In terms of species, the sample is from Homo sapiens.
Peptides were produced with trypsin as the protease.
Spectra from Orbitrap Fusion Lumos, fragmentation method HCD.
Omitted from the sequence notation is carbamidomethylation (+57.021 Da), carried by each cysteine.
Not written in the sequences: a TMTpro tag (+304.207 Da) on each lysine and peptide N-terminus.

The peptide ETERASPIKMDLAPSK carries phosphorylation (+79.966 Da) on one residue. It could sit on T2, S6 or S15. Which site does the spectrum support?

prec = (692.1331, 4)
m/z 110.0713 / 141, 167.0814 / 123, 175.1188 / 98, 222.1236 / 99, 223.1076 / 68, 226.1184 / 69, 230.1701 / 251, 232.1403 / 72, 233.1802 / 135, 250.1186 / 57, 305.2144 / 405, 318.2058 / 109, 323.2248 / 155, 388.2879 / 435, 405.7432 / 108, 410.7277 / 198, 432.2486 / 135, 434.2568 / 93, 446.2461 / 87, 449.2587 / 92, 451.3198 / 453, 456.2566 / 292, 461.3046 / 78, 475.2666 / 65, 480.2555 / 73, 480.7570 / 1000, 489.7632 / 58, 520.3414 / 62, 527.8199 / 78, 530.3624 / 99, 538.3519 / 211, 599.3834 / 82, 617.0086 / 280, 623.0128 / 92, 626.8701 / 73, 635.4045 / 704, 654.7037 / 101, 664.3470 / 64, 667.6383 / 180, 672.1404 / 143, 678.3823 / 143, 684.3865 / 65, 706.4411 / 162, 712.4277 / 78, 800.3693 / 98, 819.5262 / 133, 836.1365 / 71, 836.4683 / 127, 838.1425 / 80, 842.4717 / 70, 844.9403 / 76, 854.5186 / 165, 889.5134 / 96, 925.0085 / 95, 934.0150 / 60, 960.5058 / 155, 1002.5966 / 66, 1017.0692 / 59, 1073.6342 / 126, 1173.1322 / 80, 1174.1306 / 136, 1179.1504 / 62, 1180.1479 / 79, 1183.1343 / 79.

There is a fit between b4++ at 410.7277, b5++ at 446.2461 and b3+ at 664.3470 and S6, and none between b4++ at 410.7277, b5++ at 446.2461 and b3+ at 664.3470 and T2. The ion evidence from y2+ at 538.3519, y3+ at 635.4045 and y10++ at 854.5186 matches a modified S6 and not a modification on S15. It sits on S6: ETERAS[+79.9663]PIKMDLAPSK.

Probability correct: 99%
Fragment annotation:
whole tag: 305.2144
y3++: 318.2058
b4++: 410.7277
b1+: 434.2568
b5++: 446.2461
y1+: 451.3198
b6-H3PO4++: 480.7570
y2-H2O+: 520.3414
y2+: 538.3519
y3+: 635.4045
b3+: 664.3470
parent-H3PO4++++: 667.6383
y4+: 706.4411
y5+: 819.5262
y10++: 854.5186
PIKMD internal: 889.5134
b11-H3PO4++: 925.0085
b6-H3PO4+: 960.5058
y13-H3PO4++: 1002.5966
b13-H3PO4++: 1017.0692